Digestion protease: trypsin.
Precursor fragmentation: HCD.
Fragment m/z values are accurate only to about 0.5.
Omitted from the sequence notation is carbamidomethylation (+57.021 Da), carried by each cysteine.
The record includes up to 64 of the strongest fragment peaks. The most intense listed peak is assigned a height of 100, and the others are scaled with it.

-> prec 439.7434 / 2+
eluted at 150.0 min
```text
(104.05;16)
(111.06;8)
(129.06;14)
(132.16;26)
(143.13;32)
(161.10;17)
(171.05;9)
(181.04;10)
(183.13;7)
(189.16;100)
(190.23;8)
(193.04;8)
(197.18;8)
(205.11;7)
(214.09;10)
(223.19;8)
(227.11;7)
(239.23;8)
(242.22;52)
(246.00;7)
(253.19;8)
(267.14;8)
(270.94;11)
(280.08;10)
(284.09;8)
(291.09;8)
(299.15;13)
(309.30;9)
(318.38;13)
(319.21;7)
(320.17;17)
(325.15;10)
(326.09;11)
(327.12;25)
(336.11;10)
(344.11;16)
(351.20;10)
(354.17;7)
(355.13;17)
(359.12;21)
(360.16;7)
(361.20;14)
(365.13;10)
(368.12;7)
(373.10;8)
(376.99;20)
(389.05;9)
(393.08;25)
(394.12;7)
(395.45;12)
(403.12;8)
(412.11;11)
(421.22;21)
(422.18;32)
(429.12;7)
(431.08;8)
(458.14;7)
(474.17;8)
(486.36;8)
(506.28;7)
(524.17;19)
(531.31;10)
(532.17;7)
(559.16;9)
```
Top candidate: AGLLFGMGL - secure
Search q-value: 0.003
Interpreted peaks: 189.16 y2; 242.22 b3; 132.16 y1; 376.99 y4; 524.17 y5; 320.17 y3; 355.13 b4; 104.05 imm M; 129.06 b2; 214.09 a3; 111.06 b2-H2O; 506.28 y5-H2O